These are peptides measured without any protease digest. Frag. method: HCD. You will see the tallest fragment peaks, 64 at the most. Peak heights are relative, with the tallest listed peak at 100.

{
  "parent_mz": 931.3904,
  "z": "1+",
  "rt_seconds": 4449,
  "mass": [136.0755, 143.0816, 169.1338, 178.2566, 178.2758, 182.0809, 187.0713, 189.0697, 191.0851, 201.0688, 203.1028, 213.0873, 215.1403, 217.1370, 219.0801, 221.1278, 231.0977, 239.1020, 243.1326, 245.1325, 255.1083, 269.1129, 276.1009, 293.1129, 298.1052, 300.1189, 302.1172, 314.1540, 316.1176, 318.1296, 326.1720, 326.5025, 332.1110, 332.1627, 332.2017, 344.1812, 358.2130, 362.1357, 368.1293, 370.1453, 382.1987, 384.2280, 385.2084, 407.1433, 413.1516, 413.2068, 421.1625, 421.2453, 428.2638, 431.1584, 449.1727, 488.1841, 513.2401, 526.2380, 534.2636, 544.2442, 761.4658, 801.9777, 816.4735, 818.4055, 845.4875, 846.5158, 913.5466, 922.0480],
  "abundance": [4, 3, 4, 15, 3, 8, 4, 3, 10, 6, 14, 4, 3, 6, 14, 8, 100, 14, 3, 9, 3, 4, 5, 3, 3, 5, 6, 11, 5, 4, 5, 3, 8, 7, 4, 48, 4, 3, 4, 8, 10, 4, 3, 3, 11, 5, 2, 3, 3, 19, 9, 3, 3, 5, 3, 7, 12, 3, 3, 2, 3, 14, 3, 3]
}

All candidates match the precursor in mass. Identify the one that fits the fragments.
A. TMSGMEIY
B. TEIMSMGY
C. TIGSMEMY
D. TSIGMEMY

Answer: B, TEIMSMGY.

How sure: 0.98
Peak annotations: {"136.0755": "Y immonium", "182.0809": "y(1)", "203.1028": "a(2)", "231.0977": "b(2)", "239.1020": "y(2)", "276.1009": "internal SMG", "314.1540": "internal IMS-H2O", "332.1627": "internal IMS", "344.1812": "b(3)", "370.1453": "y(3)", "407.1433": "internal MSMG", "544.2442": "b(5)-H2O"}